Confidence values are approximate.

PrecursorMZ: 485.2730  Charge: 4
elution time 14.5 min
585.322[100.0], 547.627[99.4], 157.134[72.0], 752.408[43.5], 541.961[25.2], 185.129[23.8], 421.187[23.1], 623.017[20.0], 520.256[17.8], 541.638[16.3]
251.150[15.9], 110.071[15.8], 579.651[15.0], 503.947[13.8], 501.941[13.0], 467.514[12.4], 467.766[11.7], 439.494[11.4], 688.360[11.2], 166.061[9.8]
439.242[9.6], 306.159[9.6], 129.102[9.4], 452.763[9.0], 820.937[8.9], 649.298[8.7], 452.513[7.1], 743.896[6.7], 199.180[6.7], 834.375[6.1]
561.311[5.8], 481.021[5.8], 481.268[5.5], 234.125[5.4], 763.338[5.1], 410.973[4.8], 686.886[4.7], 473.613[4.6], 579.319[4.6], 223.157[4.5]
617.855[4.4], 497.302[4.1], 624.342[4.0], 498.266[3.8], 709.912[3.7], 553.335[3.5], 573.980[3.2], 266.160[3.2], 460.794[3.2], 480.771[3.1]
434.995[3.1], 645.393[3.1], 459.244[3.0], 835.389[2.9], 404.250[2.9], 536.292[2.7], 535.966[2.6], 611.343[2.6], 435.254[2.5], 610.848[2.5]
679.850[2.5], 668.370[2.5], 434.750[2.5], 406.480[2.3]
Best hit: ALIHKERKKANEVDRM - firm, 99%
Chemical formula: C82H144N28O24S; Monoisotopic mass: 1937.0629 Da; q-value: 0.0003; Neutral mass: 1937.063 Da; Order taken from the database: E6-K9, R15-M16
What each peak is:
  585.322 y14+++
  547.627 y13+++
  157.134 a2
  752.408 y12++
  185.129 b2
  421.187 y3
  623.017 y15+++
  520.256 y4
  251.150 int IH
  110.071 imm. H
  501.941 y12+++
  467.514 y15++++
  467.766 y15++++ isotope
  439.494 y14++++ isotope
  688.360 y11++
  439.242 y14++++
  306.159 y2
  820.937 y13++
  649.298 y5
  743.896 y12-NH3++
  834.375 y7
  481.021 precursor-NH3++++
  481.268 precursor-NH3++++ isotope
  763.338 y6
  410.973 y13++++
  473.613 b12+++
  223.157 int IH-CO
  709.912 b12++
  266.160 int HK
  480.771 precursor-H2O++++
  645.393 b11++
  459.244 y11+++
  679.850 y11-NH3++

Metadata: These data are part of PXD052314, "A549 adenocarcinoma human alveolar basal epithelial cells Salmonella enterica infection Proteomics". Organisms in this study: Escherichia coli and Homo sapiens. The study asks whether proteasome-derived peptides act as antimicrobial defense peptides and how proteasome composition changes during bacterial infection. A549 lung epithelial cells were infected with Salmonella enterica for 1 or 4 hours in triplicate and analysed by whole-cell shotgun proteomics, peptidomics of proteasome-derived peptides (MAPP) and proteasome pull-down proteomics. Experimental condition: strain: A549; material: cells. Note that the peptides were measured with no protease digestion. Fragment spectra were generated by HCD and measured on Orbitrap Exploris 480.